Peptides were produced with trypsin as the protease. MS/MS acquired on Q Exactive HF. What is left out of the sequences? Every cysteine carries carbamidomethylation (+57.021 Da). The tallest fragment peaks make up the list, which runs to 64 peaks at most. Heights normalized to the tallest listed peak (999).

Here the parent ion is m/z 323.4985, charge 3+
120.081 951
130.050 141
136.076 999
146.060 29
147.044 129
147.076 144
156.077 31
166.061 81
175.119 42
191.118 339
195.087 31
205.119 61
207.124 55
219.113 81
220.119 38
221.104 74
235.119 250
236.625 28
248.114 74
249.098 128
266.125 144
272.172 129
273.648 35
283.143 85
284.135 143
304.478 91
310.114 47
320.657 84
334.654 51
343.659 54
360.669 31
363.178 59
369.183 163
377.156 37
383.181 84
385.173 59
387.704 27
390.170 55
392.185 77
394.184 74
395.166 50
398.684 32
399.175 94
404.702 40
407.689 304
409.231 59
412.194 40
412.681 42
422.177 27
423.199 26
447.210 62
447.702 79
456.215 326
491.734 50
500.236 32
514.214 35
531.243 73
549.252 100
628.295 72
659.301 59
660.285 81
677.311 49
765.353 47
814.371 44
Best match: GHDIHHPR
Chance of being right: 85%
Monoisotopic mass: 967.4736 Da
Intensity explained: 6%
Backbone bonds with an ion: 6 of 7
Neutral mass: 967.474 Da
Cleavage: one end was not made by the enzyme
Order not shown by the fragments: G1-H2
Fragment ions: 175.119 -> y_1, 195.087 -> b_2, 205.119 -> y_3++, 272.172 -> y_2, 273.648 -> y_4++, 310.114 -> b_3, 387.704 -> y_6++, 409.231 -> y_3, 423.199 -> b_4